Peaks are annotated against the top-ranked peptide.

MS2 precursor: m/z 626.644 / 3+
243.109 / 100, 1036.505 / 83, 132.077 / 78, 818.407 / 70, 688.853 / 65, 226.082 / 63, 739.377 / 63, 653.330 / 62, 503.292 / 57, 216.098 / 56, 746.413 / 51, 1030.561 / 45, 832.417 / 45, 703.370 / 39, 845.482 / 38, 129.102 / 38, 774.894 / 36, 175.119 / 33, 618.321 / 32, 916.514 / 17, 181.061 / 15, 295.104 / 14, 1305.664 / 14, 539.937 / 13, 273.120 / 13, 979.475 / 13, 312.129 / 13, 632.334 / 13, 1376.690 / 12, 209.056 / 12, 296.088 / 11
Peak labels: y1 175.12, y4 503.29, y5 618.32, y6 746.41, y7 845.48, y8 916.51, y9 1030.56, y12 1305.66, y12++ 653.33, y13 1376.69, y13++ 688.85, y14++ 739.38, y15++ 774.89, y16++ 818.41, b2 243.11, b2-NH3 226.08, b3-H2O 312.13, int QS 216.10
Top candidate: NQSATAGSMNAVKDSLQR
ID confidence: 0.99
Molecular formula: C74H128N26O29S; Theoretical neutral mass: 1876.9061 Da; Matched intensity: 68%; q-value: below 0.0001; Source protein: Flagellin FljM (fljM, O52529)

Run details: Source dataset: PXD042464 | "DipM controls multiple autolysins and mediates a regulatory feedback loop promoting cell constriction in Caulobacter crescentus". Sample species: Caulobacter vibrioides. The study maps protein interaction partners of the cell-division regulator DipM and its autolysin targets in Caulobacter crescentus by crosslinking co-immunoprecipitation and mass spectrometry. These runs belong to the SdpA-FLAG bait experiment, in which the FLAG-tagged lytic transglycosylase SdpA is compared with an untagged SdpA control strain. Recorded for this sample: strain: NA1000 derivative; material: cells; extract: anti-FLAG co-immunoprecipitation after formaldehyde crosslinking. Protease: trypsin. Fragmentation was carried out by HCD, with Q Exactive Plus as the instrument.